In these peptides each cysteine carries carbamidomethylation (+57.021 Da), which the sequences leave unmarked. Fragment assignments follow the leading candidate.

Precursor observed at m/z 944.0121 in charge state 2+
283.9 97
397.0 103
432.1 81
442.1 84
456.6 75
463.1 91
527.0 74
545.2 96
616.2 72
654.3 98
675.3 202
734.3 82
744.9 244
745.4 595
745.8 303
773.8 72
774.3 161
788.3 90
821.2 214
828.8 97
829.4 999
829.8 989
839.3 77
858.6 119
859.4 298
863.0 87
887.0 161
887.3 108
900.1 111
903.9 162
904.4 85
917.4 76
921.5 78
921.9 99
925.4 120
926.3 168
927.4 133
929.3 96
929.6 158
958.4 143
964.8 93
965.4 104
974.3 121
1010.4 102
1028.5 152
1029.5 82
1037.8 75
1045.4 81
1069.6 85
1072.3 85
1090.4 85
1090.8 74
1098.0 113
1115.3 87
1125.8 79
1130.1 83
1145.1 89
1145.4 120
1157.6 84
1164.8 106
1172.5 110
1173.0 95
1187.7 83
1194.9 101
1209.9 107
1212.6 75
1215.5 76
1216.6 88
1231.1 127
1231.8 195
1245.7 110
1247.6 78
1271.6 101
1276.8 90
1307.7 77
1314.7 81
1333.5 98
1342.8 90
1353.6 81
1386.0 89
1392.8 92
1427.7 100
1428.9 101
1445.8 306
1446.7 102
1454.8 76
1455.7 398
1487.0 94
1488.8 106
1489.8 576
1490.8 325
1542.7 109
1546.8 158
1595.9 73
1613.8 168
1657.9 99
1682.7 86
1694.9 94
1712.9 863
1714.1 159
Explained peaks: {"432.1": "y4+", "616.2": "y6+ +AL", "859.4": "y8+ +EN", "958.4": "y9+ +V", "1215.5": "y11+ +EQ", "1314.7": "y12+ +V", "1028.5": "b10+", "1157.6": "b11+ +E", "1271.6": "b12+ +N", "1342.8": "b13+ +A", "1455.7": "b14+ +L", "1542.7": "b15+ +S", "1613.8": "b16+ +A", "1712.9": "b17+ +V", "654.3": "b7-H2O+", "1010.4": "b10-H2O+", "1595.9": "b16-H2O+", "1694.9": "b17-H2O+", "1029.5": "b10+ 13C", "1714.1": "b17+ 13C"}
Suggested sequence: STVLTAVEQVENALSAVR, confident, 99%
Formula: C80H139N23O29 | Theoretical neutral mass: 1886.0109 Da | Matched intensity: 22% | Cleavages seen: 11 of 17 | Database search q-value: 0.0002 | Neutral mass: 1886.010 Da

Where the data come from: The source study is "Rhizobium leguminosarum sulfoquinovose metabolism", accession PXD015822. Organism(s): Rhizobium cf. leguminosarum. Experimental condition: material: whole cell lysate; treatment: sulfoquinovose. Proteins were cut into peptides with trypsin. Note that the data were acquired on LTQ Orbitrap Elite with CID fragmentation. Expect fragment mass errors of up to 0.5 m/z.